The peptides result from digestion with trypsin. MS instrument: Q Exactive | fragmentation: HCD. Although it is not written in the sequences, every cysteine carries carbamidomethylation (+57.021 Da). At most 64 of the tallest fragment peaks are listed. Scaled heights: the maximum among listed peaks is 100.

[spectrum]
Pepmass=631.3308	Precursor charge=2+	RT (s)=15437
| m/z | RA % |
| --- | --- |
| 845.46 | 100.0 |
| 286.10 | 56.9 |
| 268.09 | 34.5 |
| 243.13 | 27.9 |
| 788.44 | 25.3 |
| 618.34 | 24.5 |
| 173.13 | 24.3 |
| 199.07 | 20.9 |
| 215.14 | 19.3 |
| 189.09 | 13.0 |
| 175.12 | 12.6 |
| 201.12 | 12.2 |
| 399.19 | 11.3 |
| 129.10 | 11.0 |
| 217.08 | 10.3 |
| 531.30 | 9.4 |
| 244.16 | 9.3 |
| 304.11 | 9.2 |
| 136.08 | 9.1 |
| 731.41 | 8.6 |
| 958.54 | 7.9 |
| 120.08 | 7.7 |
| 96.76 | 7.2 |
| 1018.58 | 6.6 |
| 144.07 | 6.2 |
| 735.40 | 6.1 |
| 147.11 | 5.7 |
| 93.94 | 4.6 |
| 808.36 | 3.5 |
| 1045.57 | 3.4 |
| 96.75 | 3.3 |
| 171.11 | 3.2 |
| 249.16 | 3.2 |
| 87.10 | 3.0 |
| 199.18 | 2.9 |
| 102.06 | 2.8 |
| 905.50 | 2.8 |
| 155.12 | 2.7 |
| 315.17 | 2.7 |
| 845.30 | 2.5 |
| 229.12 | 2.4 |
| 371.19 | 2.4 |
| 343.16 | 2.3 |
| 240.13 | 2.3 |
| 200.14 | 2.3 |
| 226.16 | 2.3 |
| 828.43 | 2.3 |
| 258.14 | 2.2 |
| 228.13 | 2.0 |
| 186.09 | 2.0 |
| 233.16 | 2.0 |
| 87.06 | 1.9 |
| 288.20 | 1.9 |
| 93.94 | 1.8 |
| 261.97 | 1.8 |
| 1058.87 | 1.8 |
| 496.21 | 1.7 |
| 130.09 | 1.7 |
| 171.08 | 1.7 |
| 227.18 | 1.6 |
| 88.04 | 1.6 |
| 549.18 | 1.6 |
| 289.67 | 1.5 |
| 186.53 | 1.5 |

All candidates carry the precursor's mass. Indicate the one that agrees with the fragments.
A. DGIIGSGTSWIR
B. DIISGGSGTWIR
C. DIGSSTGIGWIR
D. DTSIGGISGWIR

Choice D, DTSIGGISGWIR. b and y ions matched in the spectrum: 2 for A, 3 for B, 4 for C and 11 for D.

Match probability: 99%
Assignments: a1 at 88.04; internal IG at 171.11; internal SI-CO at 173.13; y1 at 175.12; a2 at 189.09; b2-H2O at 199.07; internal SI at 201.12; b2 at 217.08; internal IGG at 228.13; internal SIG-H2O at 240.13; internal SIG at 258.14; b3-H2O at 286.10; y2 at 288.20; b3 at 304.11; internal SIGG at 315.17; b4-H2O at 399.19; y4 at 531.30; y5 at 618.34; y6 at 731.41; y7 at 788.44; y8-NH3 at 828.43; y8 at 845.46; y9 at 958.54; y10 at 1045.57